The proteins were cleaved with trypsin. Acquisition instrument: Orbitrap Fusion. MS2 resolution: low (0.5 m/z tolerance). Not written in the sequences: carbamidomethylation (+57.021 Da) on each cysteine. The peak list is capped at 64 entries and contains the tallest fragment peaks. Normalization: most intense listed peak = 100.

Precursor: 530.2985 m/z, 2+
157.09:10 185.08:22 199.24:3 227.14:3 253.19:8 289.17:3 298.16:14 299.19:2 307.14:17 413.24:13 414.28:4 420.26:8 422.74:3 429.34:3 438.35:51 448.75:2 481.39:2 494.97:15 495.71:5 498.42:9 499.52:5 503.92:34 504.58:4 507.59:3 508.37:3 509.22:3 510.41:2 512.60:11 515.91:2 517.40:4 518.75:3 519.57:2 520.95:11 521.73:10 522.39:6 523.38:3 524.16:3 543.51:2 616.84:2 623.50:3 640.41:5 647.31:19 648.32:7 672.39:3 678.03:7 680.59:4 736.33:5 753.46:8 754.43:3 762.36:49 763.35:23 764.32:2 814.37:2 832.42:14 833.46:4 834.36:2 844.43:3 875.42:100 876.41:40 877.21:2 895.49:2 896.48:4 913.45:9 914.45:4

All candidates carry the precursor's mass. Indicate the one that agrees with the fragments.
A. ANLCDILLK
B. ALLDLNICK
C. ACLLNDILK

Which one? B, ALLDLNICK.

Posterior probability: 0.99
Explained peaks: 157.09 -> a2; 185.08 -> b2; 289.17 -> y2-18; 298.16 -> b3; 307.14 -> y2; 413.24 -> b4; 414.28 -> b4 isotope; 420.26 -> y3; 438.35 -> y7^2; 494.97 -> y8^2; 508.37 -> b5-18; 640.41 -> b6; 647.31 -> y5; 648.32 -> y5 isotope; 736.33 -> b7-17; 753.46 -> b7; 754.43 -> b7 isotope; 762.36 -> y6; 763.35 -> y6 isotope; 875.42 -> y7; 876.41 -> y7 isotope; 895.49 -> b8-18; 896.48 -> b8-17; 913.45 -> b8; 914.45 -> b8 isotope